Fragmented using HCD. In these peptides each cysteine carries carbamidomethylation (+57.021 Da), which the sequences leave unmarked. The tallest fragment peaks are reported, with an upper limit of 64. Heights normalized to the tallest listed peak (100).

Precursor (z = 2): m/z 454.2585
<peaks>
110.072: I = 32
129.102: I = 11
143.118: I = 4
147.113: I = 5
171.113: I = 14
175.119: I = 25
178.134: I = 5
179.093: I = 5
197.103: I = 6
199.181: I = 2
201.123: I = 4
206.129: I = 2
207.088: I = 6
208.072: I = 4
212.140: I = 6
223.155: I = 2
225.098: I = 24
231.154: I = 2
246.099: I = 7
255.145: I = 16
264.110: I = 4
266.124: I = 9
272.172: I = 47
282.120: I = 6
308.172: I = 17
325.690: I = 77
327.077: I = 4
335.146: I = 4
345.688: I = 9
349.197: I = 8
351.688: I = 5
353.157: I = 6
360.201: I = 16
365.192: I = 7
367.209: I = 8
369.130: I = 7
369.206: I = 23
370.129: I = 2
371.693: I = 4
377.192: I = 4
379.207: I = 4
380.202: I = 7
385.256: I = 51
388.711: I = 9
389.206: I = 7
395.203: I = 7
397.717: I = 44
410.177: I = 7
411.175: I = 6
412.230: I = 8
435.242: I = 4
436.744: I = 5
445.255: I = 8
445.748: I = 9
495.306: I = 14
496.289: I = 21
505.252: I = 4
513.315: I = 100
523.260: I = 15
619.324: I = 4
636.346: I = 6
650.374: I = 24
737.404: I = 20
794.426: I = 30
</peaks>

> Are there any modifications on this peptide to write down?
Modifications to report: none.

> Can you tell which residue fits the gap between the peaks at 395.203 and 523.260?
The match is glutamine (Q): gap 128.057, residue mass 128.059.

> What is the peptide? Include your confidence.
#1 LGSHQLPR, 99%

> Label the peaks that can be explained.
immonium H 110.072; a2+ 143.118; b2+ 171.113; y1+ 175.119; SH-CO internal 197.103; SH-H2O internal 207.088; SH internal 225.098; y2-NH3+ 255.145; GSH-H2O internal 264.110; HQ internal 266.124; y2+ 272.172; GSH internal 282.120; y5++ 325.690; SHQ-H2O internal 335.146; SHQ internal 353.157; y6-H2O++ 360.201; a4+ 367.209; y6++ 369.206; b4-H2O+ 377.192; HQL internal 379.207; y3+ 385.256; y7-H2O++ 388.711; y7-NH3++ 389.206; b4+ 395.203; y7++ 397.717; GSHQ internal 410.177; p-H2O++ 445.255; p-NH3++ 445.748; y4-H2O+ 495.306; y4-NH3+ 496.289; b5-H2O+ 505.252; y4+ 513.315; b5+ 523.260; b6-NH3+ 619.324; b6+ 636.346; y5+ 650.374; y6+ 737.404; y7+ 794.426

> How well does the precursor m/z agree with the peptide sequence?
Calculation gives m/z 454.2591, hence an error of -1.2 ppm.